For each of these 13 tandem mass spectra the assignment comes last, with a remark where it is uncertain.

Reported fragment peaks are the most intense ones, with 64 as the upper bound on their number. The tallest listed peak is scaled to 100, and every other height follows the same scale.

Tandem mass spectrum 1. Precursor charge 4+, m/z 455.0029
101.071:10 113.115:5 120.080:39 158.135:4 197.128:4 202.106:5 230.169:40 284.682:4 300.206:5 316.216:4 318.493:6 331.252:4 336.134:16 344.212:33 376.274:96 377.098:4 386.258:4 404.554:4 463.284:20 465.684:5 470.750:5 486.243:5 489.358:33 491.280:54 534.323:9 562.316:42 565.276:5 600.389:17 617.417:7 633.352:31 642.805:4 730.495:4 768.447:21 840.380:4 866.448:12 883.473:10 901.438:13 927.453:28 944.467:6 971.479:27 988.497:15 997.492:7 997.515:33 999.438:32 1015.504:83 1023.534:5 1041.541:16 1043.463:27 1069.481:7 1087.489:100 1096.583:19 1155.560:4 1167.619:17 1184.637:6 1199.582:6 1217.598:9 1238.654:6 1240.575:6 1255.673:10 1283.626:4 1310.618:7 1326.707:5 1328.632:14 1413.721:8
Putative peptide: (tmt)-GGFAAVTTDLQIK(tmt) with a calcium ion in place of two protons (+37.947 Da) (unlocalised)
Chance of being right: 0.90
From protein: protein-tyrosine-phosphatase (NEMVEDRAFT_v1g205787, A7S2I3)
Peak identities:
101.071 10 imm(Q)
113.115 5 n/a
120.080 39 imm(F)
158.135 4 n/a
197.128 4 n/a
202.106 5 n/a
230.169 40 tag ion
284.682 4 n/a
300.206 5 n/a
316.216 4 a2
318.493 6 n/a
331.252 4 n/a
336.134 16 n/a
344.212 33 b2
376.274 96 y1
377.098 4 n/a
386.258 4 n/a
404.554 4 n/a
463.284 20 a3
465.684 5 n/a
470.750 5 n/a
486.243 5 n/a
489.358 33 y2
491.280 54 b3
534.323 9 a4
562.316 42 b4
565.276 5 n/a
600.389 17 y3-NH3
617.417 7 y3
633.352 31 b5
642.805 4 n/a
730.495 4 y4
768.447 21 n/a
840.380 4 n/a
866.448 12 y5-NH3
883.473 10 y5
901.438 13 n/a
927.453 28 n/a
944.467 6 n/a
971.479 27 n/a
988.497 15 n/a
997.492 7 n/a
997.515 33 n/a
999.438 32 n/a
1015.504 83 n/a
1023.534 5 n/a
1041.541 16 n/a
1043.463 27 n/a
1069.481 7 b9-H2O
1087.489 100 b9
1096.583 19 n/a
1155.560 4 n/a
1167.619 17 y8-NH3
1184.637 6 y8
1199.582 6 n/a
1217.598 9 n/a
1238.654 6 y9-NH3
1240.575 6 n/a
1255.673 10 y9
1283.626 4 n/a
1310.618 7 b11-H2O
1326.707 5 y10
1328.632 14 b11
1413.721 8 n/a

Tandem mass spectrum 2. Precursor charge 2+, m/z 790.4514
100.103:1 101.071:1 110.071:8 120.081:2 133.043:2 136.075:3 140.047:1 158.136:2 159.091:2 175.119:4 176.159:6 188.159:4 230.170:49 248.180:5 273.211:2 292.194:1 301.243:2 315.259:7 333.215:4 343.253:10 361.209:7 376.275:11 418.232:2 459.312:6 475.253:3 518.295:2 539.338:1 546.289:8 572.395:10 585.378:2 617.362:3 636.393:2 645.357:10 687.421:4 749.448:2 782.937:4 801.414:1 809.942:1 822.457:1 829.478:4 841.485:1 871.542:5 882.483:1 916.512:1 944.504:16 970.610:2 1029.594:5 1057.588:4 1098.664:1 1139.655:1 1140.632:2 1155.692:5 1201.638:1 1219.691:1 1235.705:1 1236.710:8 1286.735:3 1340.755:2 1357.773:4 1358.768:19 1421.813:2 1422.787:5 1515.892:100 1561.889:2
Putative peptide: (tmt)-MGGAVLADIM(ox)K(tmt)
Chance of being right: 0.99
Bonds covered: 10 of 10
From protein: Uncharacterized protein (NEMVEDRAFT_v1g186733, A7S7W1)
Peak identities:
100.103 1 n/a
101.071 1 n/a
110.071 8 n/a
120.081 2 n/a
133.043 2 n/a
136.075 3 n/a
140.047 1 n/a
158.136 2 n/a
159.091 2 n/a
175.119 4 n/a
176.159 6 n/a
188.159 4 n/a
230.170 49 tag ion
248.180 5 n/a
273.211 2 n/a
292.194 1 n/a
301.243 2 n/a
315.259 7 n/a
333.215 4 a1
343.253 10 n/a
361.209 7 b1
376.275 11 y1
418.232 2 b2
459.312 6 y2-CH4SO
475.253 3 b3
518.295 2 a4
539.338 1 n/a
546.289 8 b4
572.395 10 y3-CH4SO
585.378 2 n/a
617.362 3 a5
636.393 2 y3
645.357 10 b5
687.421 4 y4-CH4SO
749.448 2 n/a
782.937 4 n/a
801.414 1 n/a
809.942 1 n/a
822.457 1 y5
829.478 4 b7
841.485 1 n/a
871.542 5 y6-CH4SO
882.483 1 n/a
916.512 1 a8
944.504 16 b8
970.610 2 y7-CH4SO
1029.594 5 a9
1057.588 4 b9
1098.664 1 y9-CH4SO
1139.655 1 n/a
1140.632 2 b10-CH4SO
1155.692 5 y10-CH4SO
1201.638 1 n/a
1219.691 1 y10
1235.705 1 n/a
1236.710 8 n/a
1286.735 3 n/a
1340.755 2 n/a
1357.773 4 n/a
1358.768 19 n/a
1421.813 2 n/a
1422.787 5 n/a
1515.892 100 n/a
1561.889 2 n/a

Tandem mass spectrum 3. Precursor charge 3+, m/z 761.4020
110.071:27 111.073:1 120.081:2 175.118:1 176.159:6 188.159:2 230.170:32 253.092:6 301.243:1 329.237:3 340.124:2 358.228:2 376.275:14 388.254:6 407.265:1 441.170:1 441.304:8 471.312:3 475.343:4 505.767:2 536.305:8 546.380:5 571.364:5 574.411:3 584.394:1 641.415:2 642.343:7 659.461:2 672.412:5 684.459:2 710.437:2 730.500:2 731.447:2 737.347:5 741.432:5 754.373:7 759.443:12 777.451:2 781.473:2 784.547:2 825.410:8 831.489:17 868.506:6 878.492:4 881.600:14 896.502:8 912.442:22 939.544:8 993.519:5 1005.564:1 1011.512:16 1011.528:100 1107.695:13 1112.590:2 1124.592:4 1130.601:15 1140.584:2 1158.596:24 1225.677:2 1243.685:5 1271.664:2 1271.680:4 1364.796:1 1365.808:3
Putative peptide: (tmt)-VIETSHDFIVSAW(diox)C(cam)K(tmt)
Chance of being right: 0.90
Bonds covered: 13 of 14
From protein: VWFC domain-containing protein (NEMVEDRAFT_v1g244261, A7SC95)
Peak identities:
110.071 27 imm(H)
111.073 1 imm(H) M+1
120.081 2 imm(F)
175.118 1 n/a
176.159 6 n/a
188.159 2 n/a
230.170 32 tag ion
253.092 6 int(HD)
301.243 1 a1
329.237 3 b1
340.124 2 int(SHD)
358.228 2 n/a
376.275 14 y1
388.254 6 n/a
407.265 1 n/a
441.170 1 int(TSHD)
441.304 8 n/a
471.312 3 n/a
475.343 4 n/a
505.767 2 n/a
536.305 8 y2
546.380 5 n/a
571.364 5 b3
574.411 3 n/a
584.394 1 n/a
641.415 2 n/a
642.343 7 n/a
659.461 2 n/a
672.412 5 b4
684.459 2 n/a
710.437 2 n/a
730.500 2 n/a
731.447 2 a5
737.347 5 y3-NH3
741.432 5 b5-H2O
754.373 7 y3
759.443 12 b5
777.451 2 n/a
781.473 2 n/a
784.547 2 n/a
825.410 8 y4
831.489 17 n/a
868.506 6 a6
878.492 4 b6-H2O
881.600 14 n/a
896.502 8 b6
912.442 22 y5
939.544 8 n/a
993.519 5 b7-H2O
1005.564 1 n/a
1011.512 16 y6
1011.528 100 b7
1107.695 13 n/a
1112.590 2 n/a
1124.592 4 y7
1130.601 15 a8
1140.584 2 b8-H2O
1158.596 24 b8
1225.677 2 n/a
1243.685 5 a9
1271.664 2 y8
1271.680 4 b9
1364.796 1 n/a
1365.808 3 n/a

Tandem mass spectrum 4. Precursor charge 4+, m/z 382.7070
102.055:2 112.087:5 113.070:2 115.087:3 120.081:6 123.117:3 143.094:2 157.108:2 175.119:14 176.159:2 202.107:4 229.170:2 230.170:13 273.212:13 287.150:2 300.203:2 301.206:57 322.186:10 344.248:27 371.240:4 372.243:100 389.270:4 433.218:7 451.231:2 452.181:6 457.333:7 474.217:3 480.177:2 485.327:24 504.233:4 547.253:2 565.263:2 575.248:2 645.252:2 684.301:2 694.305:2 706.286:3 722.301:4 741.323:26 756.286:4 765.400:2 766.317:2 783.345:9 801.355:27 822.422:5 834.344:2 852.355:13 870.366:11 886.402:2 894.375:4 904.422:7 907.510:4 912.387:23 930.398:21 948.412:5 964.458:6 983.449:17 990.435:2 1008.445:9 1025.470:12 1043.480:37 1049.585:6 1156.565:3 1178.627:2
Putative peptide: (tmt)-AAILEGLAAEFR and a calcium ion in place of two protons (+37.947 Da), position not fixed by the fragments
Chance of being right: 0.90
From protein: Uncharacterized protein (NEMVEDRAFT_v1g233305, A7SK16)
Peak identities:
102.055 2 imm(E)
112.087 5 imm(R-NH3)
113.070 2 n/a
115.087 3 n/a
120.081 6 imm(F)
123.117 3 n/a
143.094 2 n/a
157.108 2 y1-H2O
175.119 14 y1
176.159 2 n/a
202.107 4 n/a
229.170 2 n/a
230.170 13 tag ion
273.212 13 a1
287.150 2 n/a
300.203 2 n/a
301.206 57 b1
322.186 10 y2
344.248 27 a2
371.240 4 n/a
372.243 100 b2
389.270 4 n/a
433.218 7 y3-H2O
451.231 2 y3
452.181 6 n/a
457.333 7 a3
474.217 3 n/a
480.177 2 n/a
485.327 24 b3
504.233 4 n/a
547.253 2 n/a
565.263 2 n/a
575.248 2 n/a
645.252 2 n/a
684.301 2 n/a
694.305 2 n/a
706.286 3 n/a
722.301 4 n/a
741.323 26 n/a
756.286 4 n/a
765.400 2 b5
766.317 2 n/a
783.345 9 n/a
801.355 27 n/a
822.422 5 b6
834.344 2 n/a
852.355 13 n/a
870.366 11 n/a
886.402 2 n/a
894.375 4 n/a
904.422 7 n/a
907.510 4 n/a
912.387 23 y8-H2O
930.398 21 y8
948.412 5 n/a
964.458 6 n/a
983.449 17 n/a
990.435 2 n/a
1008.445 9 n/a
1025.470 12 y9-H2O
1043.480 37 y9
1049.585 6 n/a
1156.565 3 y10
1178.627 2 n/a

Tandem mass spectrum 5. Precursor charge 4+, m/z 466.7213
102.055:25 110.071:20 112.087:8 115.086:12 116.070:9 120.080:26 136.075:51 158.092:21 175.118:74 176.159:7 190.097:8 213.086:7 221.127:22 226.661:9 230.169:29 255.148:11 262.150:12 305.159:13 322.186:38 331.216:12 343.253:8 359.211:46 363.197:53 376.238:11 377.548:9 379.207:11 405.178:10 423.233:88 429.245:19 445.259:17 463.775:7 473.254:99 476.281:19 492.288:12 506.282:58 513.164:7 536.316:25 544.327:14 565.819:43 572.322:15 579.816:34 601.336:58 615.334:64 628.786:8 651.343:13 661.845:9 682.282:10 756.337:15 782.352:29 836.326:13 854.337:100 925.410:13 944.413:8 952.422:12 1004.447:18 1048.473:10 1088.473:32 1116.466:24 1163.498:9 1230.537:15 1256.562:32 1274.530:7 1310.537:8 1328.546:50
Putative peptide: (tmt)-ENVEDVYPDITFR, carrying a calcium ion in place of two protons (+37.947 Da) at an undetermined site
Chance of being right: 0.90
From protein: Integrin alpha-2 domain-containing protein (NEMVEDRAFT_v1g238305, A7RHH6)
Peak identities:
102.055 25 imm(E)
110.071 20 n/a
112.087 8 imm(R-NH3)
115.086 12 n/a
116.070 9 n/a
120.080 26 imm(F)
136.075 51 imm(Y)
158.092 21 y1-NH3
175.118 74 y1
176.159 7 n/a
190.097 8 n/a
213.086 7 int(PD)
221.127 22 n/a
226.661 9 n/a
230.169 29 tag ion
255.148 11 n/a
262.150 12 n/a
305.159 13 y2-NH3
322.186 38 y2
331.216 12 a1
343.253 8 n/a
359.211 46 b1
363.197 53 n/a
376.238 11 n/a
377.548 9 n/a
379.207 11 n/a
405.178 10 n/a
423.233 88 y3
429.245 19 n/a
445.259 17 a2
463.775 7 n/a
473.254 99 b2
476.281 19 n/a
492.288 12 n/a
506.282 58 n/a
513.164 7 int(D(ca)VYP)
536.316 25 y4
544.327 14 a3
565.819 43 n/a
572.322 15 b3
579.816 34 n/a
601.336 58 n/a
615.334 64 n/a
628.786 8 n/a
651.343 13 y5
661.845 9 n/a
682.282 10 n/a
756.337 15 n/a
782.352 29 n/a
836.326 13 b5-H2O
854.337 100 b5
925.410 13 n/a
944.413 8 n/a
952.422 12 n/a
1004.447 18 n/a
1048.473 10 n/a
1088.473 32 a7
1116.466 24 b7
1163.498 9 y9
1230.537 15 n/a
1256.562 32 n/a
1274.530 7 y10-H2O
1310.537 8 b9-H2O
1328.546 50 b9

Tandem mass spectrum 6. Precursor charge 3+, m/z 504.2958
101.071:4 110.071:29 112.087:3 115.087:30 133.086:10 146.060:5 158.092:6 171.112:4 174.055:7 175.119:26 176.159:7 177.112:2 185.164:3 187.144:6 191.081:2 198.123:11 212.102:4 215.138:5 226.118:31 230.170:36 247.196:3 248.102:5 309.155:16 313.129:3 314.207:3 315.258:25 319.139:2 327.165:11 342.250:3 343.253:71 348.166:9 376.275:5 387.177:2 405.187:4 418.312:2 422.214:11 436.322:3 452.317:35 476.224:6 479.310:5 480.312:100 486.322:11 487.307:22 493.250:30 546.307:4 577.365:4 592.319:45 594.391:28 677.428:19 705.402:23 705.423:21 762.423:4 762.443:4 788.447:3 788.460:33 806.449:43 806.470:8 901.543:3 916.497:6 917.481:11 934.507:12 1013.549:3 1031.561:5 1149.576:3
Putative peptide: (tmt)-IHPQTIVAGW(kyn)R
Chance of being right: 0.90
Bonds covered: 9 of 10
Peak identities:
101.071 4 imm(Q)
110.071 29 imm(H)
112.087 3 imm(R-NH3)
115.087 30 n/a
133.086 10 n/a
146.060 5 n/a
158.092 6 y1-NH3
171.112 4 int(VA)
174.055 7 n/a
175.119 26 y1
176.159 7 n/a
177.112 2 n/a
185.164 3 n/a
187.144 6 int(TI-CO)
191.081 2 n/a
198.123 11 int(PQ-CO)
212.102 4 n/a
215.138 5 int(TI)
226.118 31 int(PQ)
230.170 36 tag ion
247.196 3 n/a
248.102 5 int(GW(kyn))
309.155 16 int(PQT-H2O)
313.129 3 n/a
314.207 3 int(TIV)
315.258 25 a1
319.139 2 int(AGW(kyn))
327.165 11 int(PQT)
342.250 3 n/a
343.253 71 b1
348.166 9 y2-NH3
376.275 5 n/a
387.177 2 n/a
405.187 4 y3-NH3
418.312 2 n/a
422.214 11 y3
436.322 3 n/a
452.317 35 a2
476.224 6 y4-NH3
479.310 5 n/a
480.312 100 b2
486.322 11 n/a
487.307 22 n/a
493.250 30 y4
546.307 4 n/a
577.365 4 b3
592.319 45 y5
594.391 28 n/a
677.428 19 a4
705.402 23 y6
705.423 21 b4
762.423 4 n/a
762.443 4 n/a
788.447 3 n/a
788.460 33 b5-H2O
806.449 43 y7
806.470 8 b5
901.543 3 b6-H2O
916.497 6 y8-H2O
917.481 11 y8-NH3
934.507 12 y8
1013.549 3 y9-H2O
1031.561 5 y9
1149.576 3 n/a

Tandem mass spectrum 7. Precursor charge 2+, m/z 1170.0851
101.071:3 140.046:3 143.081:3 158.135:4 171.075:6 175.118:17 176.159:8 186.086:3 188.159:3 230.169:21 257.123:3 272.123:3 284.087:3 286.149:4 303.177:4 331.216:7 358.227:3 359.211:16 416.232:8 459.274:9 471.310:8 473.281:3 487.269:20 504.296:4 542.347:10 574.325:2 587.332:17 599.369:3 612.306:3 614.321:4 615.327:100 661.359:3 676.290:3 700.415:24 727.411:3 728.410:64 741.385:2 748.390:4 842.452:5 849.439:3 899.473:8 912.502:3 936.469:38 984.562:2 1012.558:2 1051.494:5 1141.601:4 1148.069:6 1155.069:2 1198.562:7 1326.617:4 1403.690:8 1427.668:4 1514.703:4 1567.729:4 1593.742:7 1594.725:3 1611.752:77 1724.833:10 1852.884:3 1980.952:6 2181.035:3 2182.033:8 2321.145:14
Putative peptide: (tmt)-EGAQIPSTQFDSTSSTAVQR
Chance of being right: 0.99
Bonds covered: 18 of 19
From protein: Armadillo segment polarity protein (NEMVEDRAFT_v1g121854, A7SKL8)
Peak identities:
101.071 3 imm(Q)
140.046 3 n/a
143.081 3 n/a
158.135 4 n/a
171.075 6 n/a
175.118 17 y1
176.159 8 n/a
186.086 3 n/a
188.159 3 n/a
230.169 21 tag ion
257.123 3 int(GAQ)
272.123 3 n/a
284.087 3 n/a
286.149 4 y2-NH3
303.177 4 y2
331.216 7 a1
358.227 3 n/a
359.211 16 b1
416.232 8 b2
459.274 9 a3
471.310 8 n/a
473.281 3 y4
487.269 20 b3
504.296 4 n/a
542.347 10 n/a
574.325 2 y5
587.332 17 a4
599.369 3 n/a
612.306 3 n/a
614.321 4 n/a
615.327 100 b4
661.359 3 y6
676.290 3 int(PSTQFD)
700.415 24 a5
727.411 3 n/a
728.410 64 b5
741.385 2 n/a
748.390 4 y7
842.452 5 n/a
849.439 3 y8
899.473 8 n/a
912.502 3 b7
936.469 38 y9
984.562 2 n/a
1012.558 2 n/a
1051.494 5 y10
1141.601 4 b9
1148.069 6 n/a
1155.069 2 n/a
1198.562 7 y11
1326.617 4 y12
1403.690 8 b11
1427.668 4 y13
1514.703 4 y14
1567.729 4 n/a
1593.742 7 y15-H2O
1594.725 3 y15-NH3
1611.752 77 y15
1724.833 10 y16
1852.884 3 y17
1980.952 6 y19
2181.035 3 n/a
2182.033 8 n/a
2321.145 14 n/a

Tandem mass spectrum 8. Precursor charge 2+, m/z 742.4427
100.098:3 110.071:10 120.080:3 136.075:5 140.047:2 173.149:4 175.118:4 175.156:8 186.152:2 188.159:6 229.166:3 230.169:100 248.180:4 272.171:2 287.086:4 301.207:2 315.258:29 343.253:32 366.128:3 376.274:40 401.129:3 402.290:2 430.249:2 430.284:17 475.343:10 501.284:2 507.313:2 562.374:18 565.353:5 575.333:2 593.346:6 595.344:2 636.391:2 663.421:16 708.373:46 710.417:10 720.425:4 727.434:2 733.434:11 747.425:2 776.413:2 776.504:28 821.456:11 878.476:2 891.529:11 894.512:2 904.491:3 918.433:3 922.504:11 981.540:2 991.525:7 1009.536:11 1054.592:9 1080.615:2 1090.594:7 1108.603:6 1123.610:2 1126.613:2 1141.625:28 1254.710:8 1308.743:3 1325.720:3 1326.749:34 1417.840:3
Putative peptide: (tmt)-ISYDLTSVK(tmt)
Chance of being right: 0.99
Bonds covered: 8 of 8
From protein: Bactericidal permeability-increasing protein (NEMVEDRAFT_v1g170435, A7SGM5)
Peak identities:
100.098 3 n/a
110.071 10 n/a
120.080 3 n/a
136.075 5 imm(Y)
140.047 2 n/a
173.149 4 n/a
175.118 4 n/a
175.156 8 n/a
186.152 2 n/a
188.159 6 n/a
229.166 3 n/a
230.169 100 tag ion
248.180 4 n/a
272.171 2 n/a
287.086 4 n/a
301.207 2 n/a
315.258 29 a1
343.253 32 b1
366.128 3 int(SYD)
376.274 40 y1
401.129 3 n/a
402.290 2 a2
430.249 2 n/a
430.284 17 b2
475.343 10 y2
501.284 2 n/a
507.313 2 n/a
562.374 18 y3
565.353 5 a3
575.333 2 b3-H2O
593.346 6 b3
595.344 2 n/a
636.391 2 n/a
663.421 16 y4
708.373 46 b4
710.417 10 n/a
720.425 4 n/a
727.434 2 n/a
733.434 11 p-H2O^2+
747.425 2 n/a
776.413 2 n/a
776.504 28 y5
821.456 11 b5
878.476 2 n/a
891.529 11 y6
894.512 2 a6
904.491 3 b6-H2O
918.433 3 n/a
922.504 11 b6
981.540 2 a7
991.525 7 b7-H2O
1009.536 11 b7
1054.592 9 y7
1080.615 2 a8
1090.594 7 b8-H2O
1108.603 6 b8
1123.610 2 y8-H2O
1126.613 2 n/a
1141.625 28 y8
1254.710 8 n/a
1308.743 3 n/a
1325.720 3 n/a
1326.749 34 n/a
1417.840 3 n/a

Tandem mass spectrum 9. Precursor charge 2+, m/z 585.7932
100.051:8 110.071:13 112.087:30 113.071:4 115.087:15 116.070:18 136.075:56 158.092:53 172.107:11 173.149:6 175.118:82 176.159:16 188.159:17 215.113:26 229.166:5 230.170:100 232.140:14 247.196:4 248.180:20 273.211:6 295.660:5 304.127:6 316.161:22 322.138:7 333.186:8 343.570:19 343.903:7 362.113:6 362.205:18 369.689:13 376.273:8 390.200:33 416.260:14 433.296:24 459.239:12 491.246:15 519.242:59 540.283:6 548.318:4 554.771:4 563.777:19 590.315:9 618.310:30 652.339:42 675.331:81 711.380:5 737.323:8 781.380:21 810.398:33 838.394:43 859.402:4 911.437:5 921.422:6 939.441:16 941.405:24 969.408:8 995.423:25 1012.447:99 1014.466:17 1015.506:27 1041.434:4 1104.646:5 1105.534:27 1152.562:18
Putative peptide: (tmt)-C(cam)Q(deam)VGYTGR
Chance of being right: 0.99
Bonds covered: 7 of 7
From protein: Laminin subunit beta-1 (NEMVEDRAFT_v1g187372, A7S9X8)
Peak identities:
100.051 8 n/a
110.071 13 n/a
112.087 30 imm(R-NH3)
113.071 4 n/a
115.087 15 n/a
116.070 18 n/a
136.075 56 imm(Y)
158.092 53 y1-NH3
172.107 11 n/a
173.149 6 n/a
175.118 82 y1
176.159 16 n/a
188.159 17 n/a
215.113 26 y2-NH3
229.166 5 n/a
230.170 100 tag ion
232.140 14 y2
247.196 4 n/a
248.180 20 n/a
273.211 6 n/a
295.660 5 n/a
304.127 6 int(GYT-H2O)
316.161 22 y3-NH3
322.138 7 int(GYT)
333.186 8 y3
343.570 19 n/a
343.903 7 n/a
362.113 6 n/a
362.205 18 a1
369.689 13 n/a
376.273 8 n/a
390.200 33 b1
416.260 14 n/a
433.296 24 n/a
459.239 12 n/a
491.246 15 a2
519.242 59 b2
540.283 6 n/a
548.318 4 n/a
554.771 4 n/a
563.777 19 n/a
590.315 9 a3
618.310 30 b3
652.339 42 y6
675.331 81 b4
711.380 5 n/a
737.323 8 n/a
781.380 21 y7
810.398 33 a5
838.394 43 b5
859.402 4 n/a
911.437 5 n/a
921.422 6 b6-H2O
939.441 16 b6
941.405 24 n/a
969.408 8 n/a
995.423 25 n/a
1012.447 99 n/a
1014.466 17 n/a
1015.506 27 n/a
1041.434 4 n/a
1104.646 5 n/a
1105.534 27 n/a
1152.562 18 n/a

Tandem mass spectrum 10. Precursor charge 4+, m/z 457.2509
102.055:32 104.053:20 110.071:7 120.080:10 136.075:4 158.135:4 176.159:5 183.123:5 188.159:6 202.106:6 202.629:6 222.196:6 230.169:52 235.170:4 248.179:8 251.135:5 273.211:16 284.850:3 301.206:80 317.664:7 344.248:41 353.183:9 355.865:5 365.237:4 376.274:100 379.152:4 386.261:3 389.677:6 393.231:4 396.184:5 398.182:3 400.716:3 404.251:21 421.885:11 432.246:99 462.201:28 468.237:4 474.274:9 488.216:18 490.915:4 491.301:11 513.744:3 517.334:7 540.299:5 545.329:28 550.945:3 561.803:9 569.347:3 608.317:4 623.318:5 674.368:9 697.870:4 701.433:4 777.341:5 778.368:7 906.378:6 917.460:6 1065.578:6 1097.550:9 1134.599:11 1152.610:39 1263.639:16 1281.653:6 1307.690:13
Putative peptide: not identified

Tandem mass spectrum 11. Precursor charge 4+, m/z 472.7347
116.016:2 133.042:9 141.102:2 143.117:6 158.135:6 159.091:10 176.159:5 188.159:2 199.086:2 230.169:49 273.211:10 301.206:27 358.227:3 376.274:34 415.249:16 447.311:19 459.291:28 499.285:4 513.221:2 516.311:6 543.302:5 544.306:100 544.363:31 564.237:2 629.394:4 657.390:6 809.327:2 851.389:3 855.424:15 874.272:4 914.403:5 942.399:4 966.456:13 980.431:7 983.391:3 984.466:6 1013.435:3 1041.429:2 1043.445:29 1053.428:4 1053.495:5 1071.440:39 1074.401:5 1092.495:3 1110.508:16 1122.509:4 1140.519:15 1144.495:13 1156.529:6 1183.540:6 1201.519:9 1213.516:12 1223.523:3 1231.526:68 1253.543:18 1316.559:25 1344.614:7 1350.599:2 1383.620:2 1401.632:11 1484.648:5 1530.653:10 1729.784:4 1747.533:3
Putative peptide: (tmt)-AWGISC(cam)ELC(cam)PAK(tmt) + a calcium ion in place of two protons (+37.947 Da) (site open)
Chance of being right: 0.90
From protein: Uncharacterized protein (NEMVEDRAFT_v1g212, A7SBZ1)
Peak identities:
116.016 2 n/a
133.042 9 imm(C(cam))
141.102 2 n/a
143.117 6 n/a
158.135 6 n/a
159.091 10 imm(W)
176.159 5 n/a
188.159 2 n/a
199.086 2 n/a
230.169 49 tag ion
273.211 10 a1
301.206 27 b1
358.227 3 n/a
376.274 34 y1
415.249 16 n/a
447.311 19 y2
459.291 28 a2
499.285 4 n/a
513.221 2 n/a
516.311 6 a3
543.302 5 n/a
544.306 100 b3
544.363 31 y3
564.237 2 y7-NH3^2+
629.394 4 a4
657.390 6 b4
809.327 2 n/a
851.389 3 n/a
855.424 15 n/a
874.272 4 n/a
914.403 5 n/a
942.399 4 n/a
966.456 13 y6-H2O
980.431 7 n/a
983.391 3 n/a
984.466 6 y6
1013.435 3 n/a
1041.429 2 n/a
1043.445 29 a7
1053.428 4 b7-H2O
1053.495 5 n/a
1071.440 39 b7
1074.401 5 n/a
1092.495 3 n/a
1110.508 16 n/a
1122.509 4 n/a
1140.519 15 n/a
1144.495 13 y7
1156.529 6 n/a
1183.540 6 n/a
1201.519 9 n/a
1213.516 12 y8-H2O
1223.523 3 n/a
1231.526 68 y8
1253.543 18 n/a
1316.559 25 n/a
1344.614 7 y9
1350.599 2 n/a
1383.620 2 y10-H2O
1401.632 11 y10
1484.648 5 n/a
1530.653 10 n/a
1729.784 4 n/a
1747.533 3 n/a

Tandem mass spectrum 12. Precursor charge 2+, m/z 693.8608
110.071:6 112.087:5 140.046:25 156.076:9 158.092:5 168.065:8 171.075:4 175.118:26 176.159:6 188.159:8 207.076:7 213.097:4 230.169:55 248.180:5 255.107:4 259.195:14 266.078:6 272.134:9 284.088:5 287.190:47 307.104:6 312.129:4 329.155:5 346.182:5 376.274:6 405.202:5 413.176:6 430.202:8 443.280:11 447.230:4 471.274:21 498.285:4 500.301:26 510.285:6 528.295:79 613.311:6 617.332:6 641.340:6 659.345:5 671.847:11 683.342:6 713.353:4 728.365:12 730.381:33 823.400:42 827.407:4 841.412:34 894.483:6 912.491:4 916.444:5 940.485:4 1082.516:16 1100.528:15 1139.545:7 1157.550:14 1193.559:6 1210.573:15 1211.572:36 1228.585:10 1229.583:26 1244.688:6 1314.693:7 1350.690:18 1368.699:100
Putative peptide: none found

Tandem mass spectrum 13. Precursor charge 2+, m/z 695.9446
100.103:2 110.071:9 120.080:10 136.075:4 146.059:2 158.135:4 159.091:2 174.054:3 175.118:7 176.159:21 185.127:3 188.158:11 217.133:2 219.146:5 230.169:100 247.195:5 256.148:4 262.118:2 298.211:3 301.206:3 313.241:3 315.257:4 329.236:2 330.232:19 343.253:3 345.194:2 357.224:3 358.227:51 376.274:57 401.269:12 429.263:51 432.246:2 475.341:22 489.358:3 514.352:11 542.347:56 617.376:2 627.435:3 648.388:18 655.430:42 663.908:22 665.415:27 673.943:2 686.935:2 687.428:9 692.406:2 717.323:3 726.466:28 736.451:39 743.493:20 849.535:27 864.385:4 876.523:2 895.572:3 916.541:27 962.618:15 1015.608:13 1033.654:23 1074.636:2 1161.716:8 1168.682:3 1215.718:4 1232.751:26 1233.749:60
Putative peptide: (tmt)-QALLAW(kyn)VK(tmt)
Chance of being right: 0.90
Bonds covered: 7 of 7
From protein: Calponin-homology (CH) domain-containing protein (NEMVEDRAFT_v1g239614, A7RNL3)
Peak identities:
100.103 2 n/a
110.071 9 n/a
120.080 10 n/a
136.075 4 n/a
146.059 2 n/a
158.135 4 n/a
159.091 2 imm(W)
174.054 3 n/a
175.118 7 n/a
176.159 21 n/a
185.127 3 int(AL)
188.158 11 n/a
217.133 2 n/a
219.146 5 n/a
230.169 100 tag ion
247.195 5 n/a
256.148 4 n/a
262.118 2 int(AW(kyn))
298.211 3 int(ALL)
301.206 3 n/a
313.241 3 n/a
315.257 4 n/a
329.236 2 n/a
330.232 19 a1
343.253 3 n/a
345.194 2 n/a
357.224 3 n/a
358.227 51 b1
376.274 57 y1
401.269 12 a2
429.263 51 b2
432.246 2 n/a
475.341 22 y2
489.358 3 n/a
514.352 11 a3
542.347 56 b3
617.376 2 n/a
627.435 3 a4
648.388 18 y3-NH3
655.430 42 b4
663.908 22 n/a
665.415 27 y3
673.943 2 n/a
686.935 2 p-H2O^2+
687.428 9 p-NH3^2+
692.406 2 n/a
717.323 3 n/a
726.466 28 b5
736.451 39 y4
743.493 20 n/a
849.535 27 y5
864.385 4 n/a
876.523 2 n/a
895.572 3 n/a
916.541 27 b6
962.618 15 y6
1015.608 13 b7
1033.654 23 y7
1074.636 2 n/a
1161.716 8 n/a
1168.682 3 n/a
1215.718 4 n/a
1232.751 26 n/a
1233.749 60 n/a

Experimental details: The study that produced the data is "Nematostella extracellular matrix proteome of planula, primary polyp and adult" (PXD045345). The origin of the sample is Nematostella vectensis. Cleaved with trypsin. The data come from Q Exactive.